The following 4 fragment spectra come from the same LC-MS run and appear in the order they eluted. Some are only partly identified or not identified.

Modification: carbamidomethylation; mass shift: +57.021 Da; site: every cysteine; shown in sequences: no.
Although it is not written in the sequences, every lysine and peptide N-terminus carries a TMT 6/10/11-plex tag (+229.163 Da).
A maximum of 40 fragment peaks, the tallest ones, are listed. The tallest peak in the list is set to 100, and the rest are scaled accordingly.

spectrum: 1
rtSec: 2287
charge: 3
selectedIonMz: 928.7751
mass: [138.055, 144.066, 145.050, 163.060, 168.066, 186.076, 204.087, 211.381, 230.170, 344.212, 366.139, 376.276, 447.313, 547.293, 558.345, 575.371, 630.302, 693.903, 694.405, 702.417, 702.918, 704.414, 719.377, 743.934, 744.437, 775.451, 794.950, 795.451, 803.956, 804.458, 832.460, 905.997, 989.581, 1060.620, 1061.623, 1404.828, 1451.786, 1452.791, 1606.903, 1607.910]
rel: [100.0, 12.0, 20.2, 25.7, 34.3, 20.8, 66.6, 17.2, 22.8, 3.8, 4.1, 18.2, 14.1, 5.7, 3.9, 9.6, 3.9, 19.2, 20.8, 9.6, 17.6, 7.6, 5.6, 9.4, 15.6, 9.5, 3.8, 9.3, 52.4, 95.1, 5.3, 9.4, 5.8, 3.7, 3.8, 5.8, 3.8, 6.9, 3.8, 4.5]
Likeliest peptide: N(+1378.48)ATLAEQAK picked at isotope +2 [90%]
Modifications: an N-glycan of composition HexNAc2Hex6 on N1
Intensity explained: 74%
Annotated peaks:
  138.055 HexNAc fragment
  144.066 HexNAc fragment
  168.066 HexNAc-2H2O
  186.076 HexNAc-H2O
  204.087 HexNAc
  230.170 whole tag
  344.212 b1
  366.139 HexHexNAc
  376.276 y1
  447.313 y2
  558.345 y3-NH3
  575.371 y3
  702.417 Y0²⁺
  702.918 Y0²⁺+i
  704.414 y4
  775.451 y5
  803.956 Y1²⁺
  804.458 Y1²⁺+i
  989.581 y7
  1060.620 y8
  1061.623 y8+i
  1606.903 Y1
  1607.910 Y1+i

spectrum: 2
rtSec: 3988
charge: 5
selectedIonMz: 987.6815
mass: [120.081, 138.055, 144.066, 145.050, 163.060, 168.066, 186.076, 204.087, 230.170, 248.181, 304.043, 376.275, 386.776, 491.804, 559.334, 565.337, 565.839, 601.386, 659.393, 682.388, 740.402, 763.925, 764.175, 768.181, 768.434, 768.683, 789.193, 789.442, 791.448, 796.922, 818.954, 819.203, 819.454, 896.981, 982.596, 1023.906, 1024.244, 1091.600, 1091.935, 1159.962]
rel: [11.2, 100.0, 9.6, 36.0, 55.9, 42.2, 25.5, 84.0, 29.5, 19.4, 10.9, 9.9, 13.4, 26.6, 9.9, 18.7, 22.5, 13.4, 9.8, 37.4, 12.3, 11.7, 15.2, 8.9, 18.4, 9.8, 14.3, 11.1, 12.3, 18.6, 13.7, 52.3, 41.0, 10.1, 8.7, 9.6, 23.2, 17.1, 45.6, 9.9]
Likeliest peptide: KNVNISYTVNDSFFPQRPQK plus an N-glycan near 1865 Da; its composition is open [90%]
Annotated peaks:
  120.081 F immonium
  138.055 HexNAc fragment
  144.066 HexNAc fragment
  168.066 HexNAc-2H2O
  186.076 HexNAc-H2O
  204.087 HexNAc
  230.170 whole tag
  376.275 y1
  491.804 y6²⁺
  565.337 y7²⁺
  565.839 y7²⁺+i
  601.386 y3
  682.388 y9²⁺
  768.181 Y0⁴⁺
  768.434 Y0⁴⁺+i
  768.683 Y0⁴⁺+2i
  796.922 y11²⁺
  818.954 Y1⁴⁺
  896.981 y13²⁺
  982.596 y6
  1023.906 Y0³⁺
  1024.244 Y0³⁺+i
  1091.600 Y1³⁺
  1091.935 Y1³⁺+i

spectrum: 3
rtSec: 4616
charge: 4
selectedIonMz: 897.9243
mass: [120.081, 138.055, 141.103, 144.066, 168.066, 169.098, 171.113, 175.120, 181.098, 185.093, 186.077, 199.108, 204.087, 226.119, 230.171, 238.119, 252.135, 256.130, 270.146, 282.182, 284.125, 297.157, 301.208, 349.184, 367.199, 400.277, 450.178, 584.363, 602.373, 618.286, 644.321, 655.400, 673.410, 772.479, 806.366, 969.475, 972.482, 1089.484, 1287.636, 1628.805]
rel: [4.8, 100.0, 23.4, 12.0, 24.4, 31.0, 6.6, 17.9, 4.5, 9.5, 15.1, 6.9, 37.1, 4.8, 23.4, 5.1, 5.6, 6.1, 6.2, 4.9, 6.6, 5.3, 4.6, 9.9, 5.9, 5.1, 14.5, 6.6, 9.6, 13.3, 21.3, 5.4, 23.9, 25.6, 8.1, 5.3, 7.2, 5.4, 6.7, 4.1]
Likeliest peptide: none found

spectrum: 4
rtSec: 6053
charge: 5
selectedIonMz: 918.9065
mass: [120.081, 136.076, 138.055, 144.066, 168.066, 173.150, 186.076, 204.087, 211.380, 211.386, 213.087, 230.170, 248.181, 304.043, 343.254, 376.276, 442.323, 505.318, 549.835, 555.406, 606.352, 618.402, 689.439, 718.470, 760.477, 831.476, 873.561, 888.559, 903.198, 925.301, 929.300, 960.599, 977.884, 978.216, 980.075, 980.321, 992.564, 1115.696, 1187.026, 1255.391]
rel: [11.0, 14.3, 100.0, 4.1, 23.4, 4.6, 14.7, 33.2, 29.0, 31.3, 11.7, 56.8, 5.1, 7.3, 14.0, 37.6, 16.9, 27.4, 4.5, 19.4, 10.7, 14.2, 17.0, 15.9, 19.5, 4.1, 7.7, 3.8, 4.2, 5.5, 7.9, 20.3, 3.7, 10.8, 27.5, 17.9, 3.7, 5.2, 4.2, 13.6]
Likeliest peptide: LVLYLEHNLEKNSTKEEILAALEK with an N-glycan of about 876 Da, composition not settled [90%]
Annotated peaks:
  136.076 Y immonium
  138.055 HexNAc fragment
  144.066 HexNAc fragment
  168.066 HexNAc-2H2O
  186.076 HexNAc-H2O
  204.087 HexNAc
  230.170 whole tag
  343.254 b1
  376.276 y1
  442.323 b2
  505.318 y2
  549.835 y8-NH3²⁺
  555.406 b3
  606.352 b8²⁺
  618.402 y3
  689.439 y4
  718.470 b4
  760.477 y5
  873.561 y6
  929.300 Y0⁴⁺
  960.599 b6
  980.075 Y1⁴⁺
  980.321 Y1⁴⁺+i
  1115.696 y8

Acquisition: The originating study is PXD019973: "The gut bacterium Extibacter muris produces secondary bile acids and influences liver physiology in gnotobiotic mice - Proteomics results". Origin (species): Mus musculus. Liver lysed in urea/CHAPS buffer, desalted, TMT-10-plex labelled; nano-UPLC (C18, 150 min gradient) on Q Exactive HF; search against mouse UniProt in ProteomeDiscoverer 2.2. Recorded for this sample: material: liver. Protease for the digest: trypsin. Source instrument: Q Exactive HF.